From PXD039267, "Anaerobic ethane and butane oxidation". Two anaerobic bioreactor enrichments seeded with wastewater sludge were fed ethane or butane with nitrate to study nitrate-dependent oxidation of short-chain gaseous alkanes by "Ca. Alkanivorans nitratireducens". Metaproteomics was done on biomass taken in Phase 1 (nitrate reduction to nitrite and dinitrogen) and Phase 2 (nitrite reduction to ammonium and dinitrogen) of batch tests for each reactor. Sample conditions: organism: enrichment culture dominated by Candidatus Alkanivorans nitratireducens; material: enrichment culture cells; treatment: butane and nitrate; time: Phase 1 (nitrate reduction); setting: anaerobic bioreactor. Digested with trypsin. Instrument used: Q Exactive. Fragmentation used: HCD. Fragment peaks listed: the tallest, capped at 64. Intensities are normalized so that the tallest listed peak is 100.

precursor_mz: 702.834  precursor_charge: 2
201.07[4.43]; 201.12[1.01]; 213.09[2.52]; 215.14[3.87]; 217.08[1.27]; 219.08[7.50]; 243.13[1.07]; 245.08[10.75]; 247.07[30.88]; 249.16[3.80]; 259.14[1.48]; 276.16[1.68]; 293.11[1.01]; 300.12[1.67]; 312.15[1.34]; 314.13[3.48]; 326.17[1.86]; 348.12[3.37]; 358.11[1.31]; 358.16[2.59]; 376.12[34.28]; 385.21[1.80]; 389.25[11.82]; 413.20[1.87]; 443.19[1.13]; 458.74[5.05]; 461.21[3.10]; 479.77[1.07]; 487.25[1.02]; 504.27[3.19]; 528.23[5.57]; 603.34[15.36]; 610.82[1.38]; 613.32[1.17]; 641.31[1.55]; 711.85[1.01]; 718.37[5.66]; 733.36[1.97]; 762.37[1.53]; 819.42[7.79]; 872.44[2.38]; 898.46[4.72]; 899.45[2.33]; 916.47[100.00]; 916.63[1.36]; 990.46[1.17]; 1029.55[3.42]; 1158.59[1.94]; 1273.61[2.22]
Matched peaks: 215.14: internal IT, 217.08: internal TD, 219.08: a(2), 243.13: internal EI, 245.08: internal DE, 247.07: b(2), 259.14: y(2)-NH3, 276.16: y(2), 314.13: internal PTD, 348.12: a(3), 358.11: b(3)-H2O, 358.16: internal DEI, 376.12: b(3), 389.25: y(3), 413.20: internal PTDV, 458.74: y(8)^2+, 487.25: y(4)-NH3, 504.27: y(4), 528.23: internal PTDVD, 603.34: y(5), 641.31: internal PTDVDI, 718.37: y(6), 819.42: y(7), 898.46: y(8)-H2O, 899.45: y(8)-NH3, 916.47: y(8), 1029.55: y(9), 1158.59: y(10), 1273.61: y(11)
Peptide: MDEIPTDVDITR (very strong, 99%)
Modified residues: none; Share of listed intensity explained: 88%; Precursor neutral mass: 1403.653 Da; Stretches of unproven order: T11-R12